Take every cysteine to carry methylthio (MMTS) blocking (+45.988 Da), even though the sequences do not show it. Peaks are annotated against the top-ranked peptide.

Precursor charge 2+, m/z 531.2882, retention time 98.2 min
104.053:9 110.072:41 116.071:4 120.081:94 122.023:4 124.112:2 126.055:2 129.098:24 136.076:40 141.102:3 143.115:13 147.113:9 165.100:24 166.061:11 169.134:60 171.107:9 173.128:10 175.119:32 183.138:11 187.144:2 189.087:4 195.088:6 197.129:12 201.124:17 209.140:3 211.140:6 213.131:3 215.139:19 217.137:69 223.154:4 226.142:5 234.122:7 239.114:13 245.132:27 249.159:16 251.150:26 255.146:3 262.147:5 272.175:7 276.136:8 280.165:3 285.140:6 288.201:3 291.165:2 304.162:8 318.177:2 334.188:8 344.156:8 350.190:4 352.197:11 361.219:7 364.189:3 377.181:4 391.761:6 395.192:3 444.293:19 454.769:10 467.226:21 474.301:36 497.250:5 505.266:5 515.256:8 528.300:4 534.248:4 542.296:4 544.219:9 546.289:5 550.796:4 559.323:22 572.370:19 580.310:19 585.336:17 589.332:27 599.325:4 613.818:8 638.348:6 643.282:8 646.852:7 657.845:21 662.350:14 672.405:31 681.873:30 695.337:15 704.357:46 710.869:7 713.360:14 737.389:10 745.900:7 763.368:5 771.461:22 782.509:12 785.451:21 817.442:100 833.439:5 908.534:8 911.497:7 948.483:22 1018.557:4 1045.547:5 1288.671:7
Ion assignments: 104.053 imm M, 175.119 y1, 217.137 a2, 245.132 b2, 361.219 y3, 474.301 y4, 589.332 y5, 704.357 y6, 817.442 y7, 948.483 y8
Top candidate: LMLDDIVSR [near certain]
Modified residues: none
Elemental formula: C45H80N12O15S
Calculated monoisotopic mass: 1060.5587 Da
Precursor mass error: +3.0 ppm
Intensity explained: 26%
Bond coverage: 7 of 8
From protein: Far upstream element-binding protein 2 (KHSRP, Q8UVD9)
Observed mass: 1060.562 Da
Residues whose order the peaks leave open: V7-S8

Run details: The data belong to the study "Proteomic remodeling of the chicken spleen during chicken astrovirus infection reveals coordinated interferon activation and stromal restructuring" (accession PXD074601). The sample was taken from Gallus gallus. Spleen homogenized in SDS buffer, FASP digestion with trypsin/LysC after TCEP reduction and MMTS alkylation; nanoAcquity UPLC RP-18 160 min gradient, Q Exactive, data-dependent top-12 MS/MS, label-free quantification. Sample conditions: strain: specific-pathogen-free White Leghorn; material: spleen; time: 4 days post-infection. The digest was prepared with trypsin. The instrument in this experiment was Q Exactive.